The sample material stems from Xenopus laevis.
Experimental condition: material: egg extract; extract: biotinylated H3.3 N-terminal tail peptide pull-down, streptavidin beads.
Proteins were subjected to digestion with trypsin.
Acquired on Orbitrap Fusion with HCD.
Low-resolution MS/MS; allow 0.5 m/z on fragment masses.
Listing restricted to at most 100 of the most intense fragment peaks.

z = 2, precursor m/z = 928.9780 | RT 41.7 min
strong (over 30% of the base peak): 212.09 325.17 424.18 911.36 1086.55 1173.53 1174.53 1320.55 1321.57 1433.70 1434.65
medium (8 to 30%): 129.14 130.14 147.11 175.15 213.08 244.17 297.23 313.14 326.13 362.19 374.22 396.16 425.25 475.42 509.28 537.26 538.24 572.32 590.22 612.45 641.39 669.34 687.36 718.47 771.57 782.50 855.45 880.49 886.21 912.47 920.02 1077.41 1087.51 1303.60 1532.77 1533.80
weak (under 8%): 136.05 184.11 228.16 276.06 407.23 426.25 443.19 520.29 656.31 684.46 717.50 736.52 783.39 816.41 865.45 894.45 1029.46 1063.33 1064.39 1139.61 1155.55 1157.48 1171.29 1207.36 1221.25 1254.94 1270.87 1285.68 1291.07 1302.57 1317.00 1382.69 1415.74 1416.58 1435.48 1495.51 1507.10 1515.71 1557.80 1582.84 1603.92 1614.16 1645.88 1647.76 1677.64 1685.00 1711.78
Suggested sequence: PNIVLFSGSSHQDLSQK
Confidence: very strong
Competing matches: none
PTMs: none
Mass error: -0.7 ppm
Matched intensity: 71%
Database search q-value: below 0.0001
Measured neutral mass: 1855.941 Da
Order not fixed by the main ion series: none
Assigned peaks: 129.14 [y1-H2O], 147.11 [y1], 184.11 [a2], 212.09 [b2], 297.23 [a3], 325.17 [b3], 362.19 [y3], 396.16 [a4], 407.23 [b4-NH3], 424.18 [b4], 425.25 [b4 isotope], 475.42 [y4], 509.28 [a5], 520.29 [b5-NH3], 537.26 [b5], 572.32 [y5-H2O], 590.22 [y5], 656.31 [a6], 684.46 [b6], 717.50 [y13++], 718.47 [y6], 771.57 [b7], 855.45 [y7], 880.49 [y16++], 920.02 [prec-H2O++], 1029.46 [y9], 1086.55 [y10], 1087.51 [y10 isotope], 1139.61 [b11], 1155.55 [y11-H2O], 1173.53 [y11], 1174.53 [y11 isotope], 1302.57 [y12-H2O], 1303.60 [y12-NH3], 1320.55 [y12], 1321.57 [y12 isotope], 1382.69 [b13], 1415.74 [y13-H2O], 1416.58 [y13-NH3], 1433.70 [y13], 1434.65 [y13 isotope], 1515.71 [y14-NH3], 1532.77 [y14], 1533.80 [y14 isotope], 1582.84 [b15], 1645.88 [y15]